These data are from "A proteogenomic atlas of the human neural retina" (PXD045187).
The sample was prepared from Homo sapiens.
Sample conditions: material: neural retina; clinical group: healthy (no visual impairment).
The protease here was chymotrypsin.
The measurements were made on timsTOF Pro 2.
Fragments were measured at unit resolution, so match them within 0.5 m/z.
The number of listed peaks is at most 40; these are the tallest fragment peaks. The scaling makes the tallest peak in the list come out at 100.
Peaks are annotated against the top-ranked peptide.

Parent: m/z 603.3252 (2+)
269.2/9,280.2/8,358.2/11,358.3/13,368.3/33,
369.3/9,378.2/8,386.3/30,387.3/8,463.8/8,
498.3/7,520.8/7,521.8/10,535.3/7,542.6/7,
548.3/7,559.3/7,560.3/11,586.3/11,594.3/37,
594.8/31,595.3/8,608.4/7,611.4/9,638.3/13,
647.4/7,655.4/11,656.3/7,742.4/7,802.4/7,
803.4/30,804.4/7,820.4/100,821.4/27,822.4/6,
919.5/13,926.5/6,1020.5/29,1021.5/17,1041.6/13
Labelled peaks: y2 at 280.2 | y7 at 820.4 | y8 at 919.5 | y9 at 1020.5 | b4 at 386.3 | b6 at 611.4 | b9 at 926.5 | b9^2 at 463.8 | b10^2 at 520.8 | y3-NH3 at 378.2 | y7-H2O at 802.4 | y7-NH3 at 803.4 | b3-H2O at 269.2 | b4-H2O at 368.3 | a4 at 358.3 | p-H2O^2 at 594.3 | b4 13C at 387.3 | y7-NH3 13C at 804.4 | y7 13C at 821.4 | y9 13C at 1021.5
Ranked matches:
1. GKTVPKTVDNF [99%]
Modified residues: none
Elemental formula: C54H88N14O17
Calculated monoisotopic mass: 1204.6452 Da
Share of listed intensity explained: 67%
Taxon: Homo sapiens
Residues the ladder does not order: G1-K2, P5-K6, T7-D9